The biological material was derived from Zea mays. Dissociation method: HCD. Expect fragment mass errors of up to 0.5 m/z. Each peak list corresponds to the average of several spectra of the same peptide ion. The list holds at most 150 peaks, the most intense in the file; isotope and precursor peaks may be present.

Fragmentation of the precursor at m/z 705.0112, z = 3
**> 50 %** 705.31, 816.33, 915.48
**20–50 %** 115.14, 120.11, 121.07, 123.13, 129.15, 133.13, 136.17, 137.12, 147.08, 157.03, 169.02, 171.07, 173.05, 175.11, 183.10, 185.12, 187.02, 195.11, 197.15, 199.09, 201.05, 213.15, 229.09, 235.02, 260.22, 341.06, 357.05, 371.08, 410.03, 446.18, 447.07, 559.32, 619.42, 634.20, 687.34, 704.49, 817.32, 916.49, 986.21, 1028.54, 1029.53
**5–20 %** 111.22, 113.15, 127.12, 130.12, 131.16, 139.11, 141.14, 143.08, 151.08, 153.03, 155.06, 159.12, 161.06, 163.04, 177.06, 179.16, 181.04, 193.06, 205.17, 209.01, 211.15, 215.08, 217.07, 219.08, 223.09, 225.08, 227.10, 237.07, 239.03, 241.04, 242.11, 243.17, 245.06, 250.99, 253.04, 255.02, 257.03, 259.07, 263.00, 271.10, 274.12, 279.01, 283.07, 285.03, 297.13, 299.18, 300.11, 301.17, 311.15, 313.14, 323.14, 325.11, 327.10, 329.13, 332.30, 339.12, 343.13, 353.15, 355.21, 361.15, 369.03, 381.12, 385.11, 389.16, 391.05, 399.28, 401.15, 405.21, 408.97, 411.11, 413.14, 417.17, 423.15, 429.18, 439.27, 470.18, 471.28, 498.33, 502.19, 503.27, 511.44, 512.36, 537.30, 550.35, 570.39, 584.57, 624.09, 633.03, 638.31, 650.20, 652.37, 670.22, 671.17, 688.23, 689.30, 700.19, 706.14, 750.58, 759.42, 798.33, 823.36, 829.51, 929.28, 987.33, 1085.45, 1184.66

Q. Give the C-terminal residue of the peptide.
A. Lysine, symbol K.

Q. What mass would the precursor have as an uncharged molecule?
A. That works out to 2112.012 Da: (m/z − 1.00728) × 3.

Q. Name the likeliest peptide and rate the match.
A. DFM[Oxidation]DSM[Oxidation]GLGVLVEQLGELK (0.99)

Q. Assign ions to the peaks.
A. 120.11 is Imm-F; 147.08 is y1; 235.02 is a2; 243.17 is y2-NH3; 245.06 is b2-H2O; 260.22 is y2; 263.00 is b2; 389.16 is y3; 410.03 is b3; 429.18 is y4-NH3; 446.18 is y4; 559.32 is y5; 687.34 is y6; 816.33 is y7; 817.32 is y7 iso1; 915.48 is y8; 916.49 is y8 iso1; 929.28 is b8; 1028.54 is y9; 1029.53 is y9 iso1; 1085.45 is b10; 1184.66 is y11

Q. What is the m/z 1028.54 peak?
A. The peak at m/z 1028.54 is y9: the last 9 residues (LVEQLGELK), charge 1+.

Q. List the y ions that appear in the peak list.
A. y1, y2, y3, y4, y5, y6, y7, y8, y9 and y11.

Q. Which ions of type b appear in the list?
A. b2, b3, b8 and b10.